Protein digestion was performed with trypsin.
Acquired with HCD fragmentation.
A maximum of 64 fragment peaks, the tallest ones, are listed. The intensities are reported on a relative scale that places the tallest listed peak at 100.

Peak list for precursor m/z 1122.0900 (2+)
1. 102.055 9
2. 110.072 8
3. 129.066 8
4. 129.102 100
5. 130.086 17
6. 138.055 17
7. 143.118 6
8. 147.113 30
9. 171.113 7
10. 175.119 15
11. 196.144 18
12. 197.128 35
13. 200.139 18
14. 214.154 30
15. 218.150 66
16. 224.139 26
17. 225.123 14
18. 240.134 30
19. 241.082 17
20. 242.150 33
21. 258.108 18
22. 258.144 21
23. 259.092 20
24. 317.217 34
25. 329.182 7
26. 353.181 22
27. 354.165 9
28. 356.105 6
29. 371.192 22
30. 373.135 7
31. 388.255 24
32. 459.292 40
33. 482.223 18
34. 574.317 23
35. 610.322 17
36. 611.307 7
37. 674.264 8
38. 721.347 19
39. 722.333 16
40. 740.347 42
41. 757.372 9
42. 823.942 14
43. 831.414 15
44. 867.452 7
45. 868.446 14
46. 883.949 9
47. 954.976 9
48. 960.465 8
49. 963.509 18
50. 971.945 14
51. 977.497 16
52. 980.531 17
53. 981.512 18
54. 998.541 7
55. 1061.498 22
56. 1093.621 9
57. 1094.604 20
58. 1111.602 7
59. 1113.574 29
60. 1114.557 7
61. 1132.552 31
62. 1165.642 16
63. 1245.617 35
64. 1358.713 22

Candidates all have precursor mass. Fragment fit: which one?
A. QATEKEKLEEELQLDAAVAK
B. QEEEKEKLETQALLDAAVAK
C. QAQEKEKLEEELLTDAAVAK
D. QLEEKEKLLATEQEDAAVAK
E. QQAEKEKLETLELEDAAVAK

Answer D: QLEEKEKLLATEQEDAAVAK. b and y ions matched: 6 for A, 7 for B, 6 for C, 16 for D and 6 for E.

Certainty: 99%
Fragment matches: imm E at 102.055, y1-H2O at 129.102, y1-NH3 at 130.086, AV-CO internal at 143.118, y1 at 147.113, AV internal at 171.113, y2-H2O at 200.139, a2 at 214.154, y2 at 218.150, b2-H2O at 224.139, b2-NH3 at 225.123, EK-H2O internal at 240.134, EE-H2O internal at 241.082, b2 at 242.150, EQ internal at 258.108, EK internal at 258.144, EE internal at 259.092, y3 at 317.217, b3-H2O at 353.181, b3-NH3 at 354.165, b3 at 371.192, QED internal at 373.135, y4 at 388.255, y5 at 459.292, b4-H2O at 482.223, y6 at 574.317, b5-H2O at 610.322, b5-NH3 at 611.307, b6-NH3 at 740.347, b6 at 757.372, y8 at 831.414, b7-H2O at 867.452, b7-NH3 at 868.446, b15-H2O++ at 883.949, b17-H2O++ at 954.976, y9 at 960.465, b8-H2O at 980.531, b8-NH3 at 981.512, b8 at 998.541, y10 at 1061.498, b9-H2O at 1093.621, b9-NH3 at 1094.604, precursor-NH3++ at 1113.574, y11 at 1132.552, b10-NH3 at 1165.642, y12 at 1245.617, y13 at 1358.713